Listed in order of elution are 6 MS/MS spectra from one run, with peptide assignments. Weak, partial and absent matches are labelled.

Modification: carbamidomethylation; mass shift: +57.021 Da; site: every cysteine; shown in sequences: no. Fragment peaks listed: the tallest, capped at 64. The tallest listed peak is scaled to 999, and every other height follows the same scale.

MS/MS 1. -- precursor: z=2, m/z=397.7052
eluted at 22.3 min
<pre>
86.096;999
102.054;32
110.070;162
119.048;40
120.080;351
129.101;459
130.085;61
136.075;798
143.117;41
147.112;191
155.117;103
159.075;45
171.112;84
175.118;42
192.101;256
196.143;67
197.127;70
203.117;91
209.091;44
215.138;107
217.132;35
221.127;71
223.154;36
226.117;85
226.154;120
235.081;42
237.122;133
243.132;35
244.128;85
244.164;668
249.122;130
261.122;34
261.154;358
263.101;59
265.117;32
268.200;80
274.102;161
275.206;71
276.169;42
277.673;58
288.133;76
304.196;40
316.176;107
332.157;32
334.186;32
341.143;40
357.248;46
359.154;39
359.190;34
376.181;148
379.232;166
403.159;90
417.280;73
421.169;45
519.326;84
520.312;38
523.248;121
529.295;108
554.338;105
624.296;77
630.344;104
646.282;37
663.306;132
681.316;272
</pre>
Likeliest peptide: IGTFDNK
Conf.: fairly high
Competing matches: none close
Protein match: DUF4038 domain-containing protein (Fjoh_4089, A5FCH7)
Neutral mass: 793.396 Da
Order not shown by the fragments: none
Identified fragments:
- 147.11: y1
- 261.15: y2
- 376.18: y3
- 523.25: y4
- 624.30: y5
- 681.32: y6
- 171.11: b2
- 129.10: y1-H2O
- 130.09: y1-NH3
- 244.13: y2-NH3
- 359.15: y3-NH3
- 663.31: y6-H2O
- 332.16: y6-H2O²⁺
- 143.12: a2
- 244.16: a3
- 159.08: internal GT
- 221.13: internal TF-CO
- 249.12: internal TF
- 263.10: internal FD
- 421.17: internal GTFD
- 86.10: L/I immonium
- 120.08: F immonium

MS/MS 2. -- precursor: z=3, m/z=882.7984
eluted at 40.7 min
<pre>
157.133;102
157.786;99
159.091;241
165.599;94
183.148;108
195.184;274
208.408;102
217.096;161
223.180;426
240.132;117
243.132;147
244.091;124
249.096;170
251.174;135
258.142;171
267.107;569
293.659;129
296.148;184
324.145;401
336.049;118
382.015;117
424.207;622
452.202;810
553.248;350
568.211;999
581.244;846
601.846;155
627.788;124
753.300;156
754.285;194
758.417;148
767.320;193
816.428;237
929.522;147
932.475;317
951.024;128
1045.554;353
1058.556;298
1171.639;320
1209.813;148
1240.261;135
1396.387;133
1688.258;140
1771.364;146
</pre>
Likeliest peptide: no confident match
Neutral mass: 2645.373 Da

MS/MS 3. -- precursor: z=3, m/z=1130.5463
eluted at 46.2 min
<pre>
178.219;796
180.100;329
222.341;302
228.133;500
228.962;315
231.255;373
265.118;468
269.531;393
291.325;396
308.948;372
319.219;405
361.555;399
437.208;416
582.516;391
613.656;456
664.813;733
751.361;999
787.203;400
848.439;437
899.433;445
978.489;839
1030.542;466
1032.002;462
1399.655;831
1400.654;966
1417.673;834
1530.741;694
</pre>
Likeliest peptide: EYLFHLNLDNSALLLM[Oxidation]SSGNYGGLNFDEVK
Conf.: low
Competing matches: none close
Neutral mass: 3388.617 Da
Identified fragments:
- 751.36: y6
- 978.49: y9
- 1399.66: y13
- 1030.54: b8
- 1417.67: b12
- 1530.74: b13
- 899.43: b7-H2O
- 664.81: b11-H2O²⁺
- 1400.65: b12-NH3
- 265.12: a2
- 228.13: internal LN

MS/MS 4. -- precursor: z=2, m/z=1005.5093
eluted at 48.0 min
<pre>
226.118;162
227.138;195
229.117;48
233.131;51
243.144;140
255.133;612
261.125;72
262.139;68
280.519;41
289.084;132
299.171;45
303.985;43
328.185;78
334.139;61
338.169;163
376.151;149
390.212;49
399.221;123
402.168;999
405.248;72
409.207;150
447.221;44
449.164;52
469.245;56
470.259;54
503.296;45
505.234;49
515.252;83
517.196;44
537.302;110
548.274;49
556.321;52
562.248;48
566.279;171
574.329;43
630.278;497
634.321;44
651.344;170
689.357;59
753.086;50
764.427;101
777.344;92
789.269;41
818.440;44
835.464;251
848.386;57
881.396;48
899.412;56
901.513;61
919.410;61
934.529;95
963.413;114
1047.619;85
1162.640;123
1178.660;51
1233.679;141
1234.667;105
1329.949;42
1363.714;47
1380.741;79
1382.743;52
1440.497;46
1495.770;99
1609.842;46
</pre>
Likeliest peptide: no confident match
Neutral mass: 2009.004 Da

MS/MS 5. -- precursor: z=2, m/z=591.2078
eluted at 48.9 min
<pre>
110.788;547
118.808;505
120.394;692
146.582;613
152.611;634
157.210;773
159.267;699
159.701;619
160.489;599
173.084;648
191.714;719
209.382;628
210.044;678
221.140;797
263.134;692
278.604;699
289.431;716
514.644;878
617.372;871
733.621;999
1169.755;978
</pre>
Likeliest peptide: unknown
Neutral mass: 1180.401 Da

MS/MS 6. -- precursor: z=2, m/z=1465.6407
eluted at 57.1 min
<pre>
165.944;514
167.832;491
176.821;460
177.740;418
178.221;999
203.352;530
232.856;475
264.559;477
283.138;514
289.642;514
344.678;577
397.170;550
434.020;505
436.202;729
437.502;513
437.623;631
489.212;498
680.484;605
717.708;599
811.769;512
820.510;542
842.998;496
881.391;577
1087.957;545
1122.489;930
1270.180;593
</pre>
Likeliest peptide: no peptide assigned
Neutral mass: 2929.267 Da

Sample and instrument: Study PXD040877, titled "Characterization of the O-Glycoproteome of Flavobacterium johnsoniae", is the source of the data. The sample under study is from Flavobacterium johnsoniae UW101. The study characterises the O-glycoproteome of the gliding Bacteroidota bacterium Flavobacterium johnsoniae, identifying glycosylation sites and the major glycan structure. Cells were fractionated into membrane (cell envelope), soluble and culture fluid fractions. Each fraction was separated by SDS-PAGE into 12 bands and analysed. Sample conditions: strain: UW101; material: soluble fraction; extract: SDS-PAGE gel bands, trypsin digest. Protein cleavage by trypsin. Tandem mass spectra were obtained on Orbitrap Fusion Lumos.